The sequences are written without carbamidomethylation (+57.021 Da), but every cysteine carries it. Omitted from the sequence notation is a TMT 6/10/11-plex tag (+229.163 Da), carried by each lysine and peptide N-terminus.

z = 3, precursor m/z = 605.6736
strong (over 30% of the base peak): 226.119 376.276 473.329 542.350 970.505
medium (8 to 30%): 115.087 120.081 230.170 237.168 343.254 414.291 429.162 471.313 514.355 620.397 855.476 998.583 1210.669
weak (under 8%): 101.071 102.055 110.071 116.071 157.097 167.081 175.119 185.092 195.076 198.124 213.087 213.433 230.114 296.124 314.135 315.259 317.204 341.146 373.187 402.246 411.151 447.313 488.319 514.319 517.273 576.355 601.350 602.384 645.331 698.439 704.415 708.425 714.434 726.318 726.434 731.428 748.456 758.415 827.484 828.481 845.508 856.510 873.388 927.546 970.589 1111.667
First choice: LAGAPSEDPQFPK [99%]
Elemental formula: C77[13C]8H133N17[15N]2O24
Calculated monoisotopic mass: 1813.9980 Da
Mass error: +0.5 ppm
Bonds covered: 11 of 12
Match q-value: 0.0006
Source protein: Sulfhydryl oxidase 1 (QSOX1, O00391)
Observed mass: 1813.999 Da
Order not fixed by the main ion series: P5-S6
Ions assigned:
m/z 101.071: imm(Q)
m/z 102.055: imm(E)
m/z 120.081: imm(F)
m/z 157.097: internal-PS-CO
m/z 167.081: internal-PS-H2O
m/z 185.092: internal-PS
m/z 198.124: internal-PQ-CO
m/z 213.087: internal-DP
m/z 226.119: internal-PQ
m/z 230.170: cleaved tag
m/z 237.168: y2++
m/z 296.124: internal-PSE-H2O
m/z 314.135: internal-PSE
m/z 315.259: a1
m/z 341.146: internal-DPQ
m/z 343.254: b1
m/z 373.187: internal-PQF
m/z 376.276: y1
m/z 414.291: b2
m/z 429.162: internal-PSED
m/z 471.313: b3
m/z 473.329: y2
m/z 514.355: a4
m/z 542.350: b4
m/z 602.384: y3-H2O
m/z 620.397: y3
m/z 698.439: a6
m/z 708.425: b6-H2O
m/z 726.434: b6
m/z 731.428: y4-NH3
m/z 748.456: y4
m/z 827.484: a7
m/z 828.481: y5-NH3
m/z 845.508: y5
m/z 855.476: b7
m/z 970.505: b8

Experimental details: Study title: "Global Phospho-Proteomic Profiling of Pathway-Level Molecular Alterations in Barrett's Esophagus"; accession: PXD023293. The sample analysed here came from Homo sapiens. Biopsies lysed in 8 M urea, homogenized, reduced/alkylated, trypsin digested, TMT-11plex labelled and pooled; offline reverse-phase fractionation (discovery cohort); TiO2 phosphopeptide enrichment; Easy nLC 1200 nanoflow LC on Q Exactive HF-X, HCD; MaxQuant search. The sample: material: esophageal biopsy; multiplexed: Barrett's esophagus, paired adjacent normal and non-Barrett's control biopsies. The protease here was trypsin. Measured on Q Exactive HF-X. Fragment m/z values are singly charged equivalents where a charge could be assigned, and as recorded otherwise.